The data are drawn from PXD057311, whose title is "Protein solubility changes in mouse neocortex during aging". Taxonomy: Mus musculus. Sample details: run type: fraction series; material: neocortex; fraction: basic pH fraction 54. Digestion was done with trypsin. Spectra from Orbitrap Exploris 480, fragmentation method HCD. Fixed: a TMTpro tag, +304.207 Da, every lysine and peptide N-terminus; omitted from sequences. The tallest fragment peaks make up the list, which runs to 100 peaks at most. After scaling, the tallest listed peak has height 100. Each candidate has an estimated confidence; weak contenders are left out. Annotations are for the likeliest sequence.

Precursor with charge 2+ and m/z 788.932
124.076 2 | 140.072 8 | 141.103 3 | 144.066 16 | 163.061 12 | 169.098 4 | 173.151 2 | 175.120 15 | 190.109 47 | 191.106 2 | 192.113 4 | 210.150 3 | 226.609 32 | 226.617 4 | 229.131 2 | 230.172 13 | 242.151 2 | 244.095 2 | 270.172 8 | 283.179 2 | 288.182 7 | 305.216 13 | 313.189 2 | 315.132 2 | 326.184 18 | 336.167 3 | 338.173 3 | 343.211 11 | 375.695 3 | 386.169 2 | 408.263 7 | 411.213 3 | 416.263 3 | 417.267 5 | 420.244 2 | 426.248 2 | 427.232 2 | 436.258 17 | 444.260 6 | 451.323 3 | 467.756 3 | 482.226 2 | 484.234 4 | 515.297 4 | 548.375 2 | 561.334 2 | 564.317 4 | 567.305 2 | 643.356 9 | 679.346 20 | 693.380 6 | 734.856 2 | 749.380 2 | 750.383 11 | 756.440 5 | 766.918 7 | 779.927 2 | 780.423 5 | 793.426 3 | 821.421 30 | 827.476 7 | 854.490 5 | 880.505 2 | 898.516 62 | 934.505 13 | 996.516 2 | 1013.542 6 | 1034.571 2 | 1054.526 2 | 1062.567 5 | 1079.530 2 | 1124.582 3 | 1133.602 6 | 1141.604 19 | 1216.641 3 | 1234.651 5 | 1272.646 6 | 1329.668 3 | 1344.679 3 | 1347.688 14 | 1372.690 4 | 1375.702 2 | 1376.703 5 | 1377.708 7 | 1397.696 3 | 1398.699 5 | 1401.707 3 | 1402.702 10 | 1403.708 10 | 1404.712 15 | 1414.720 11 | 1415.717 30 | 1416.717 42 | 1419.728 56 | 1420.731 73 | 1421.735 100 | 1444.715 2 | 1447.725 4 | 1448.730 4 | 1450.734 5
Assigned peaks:
  175.120 y1
  343.211 y3
  444.260 y4
  515.297 y5
  643.356 y6
  756.440 y7
  827.476 y8
  898.516 y9
  1013.542 y10
  1141.604 y11
  436.258 b1
  564.317 b2
  679.346 b3
  750.383 b4
  821.421 b5
  934.505 b6
  1062.567 b7
  1133.602 b8
  1234.651 b9
  229.131 y2-NH3
  326.184 y3-NH3
  426.248 y4-H2O
  427.232 y4-NH3
  880.505 y9-H2O
  996.516 y10-NH3
  1124.582 y11-NH3
  1216.641 b9-H2O
  408.263 a1
  793.426 a5
  1034.571 a7
  779.927 precursor-H2O^2+
  780.423 precursor-NH3^2+
  313.189 internal-AIQ
  315.132 internal-QDA
  386.169 internal-QDAA
  305.216 tag ion
Ranking:
  MQDAAIQATPAR | secure
Formula: C60[13C]7H114N18[15N]2O21S
Matched intensity: 33%
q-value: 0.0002
Source protein: Cordon-bleu protein-like 1 (Cobll1, Q3UMF0)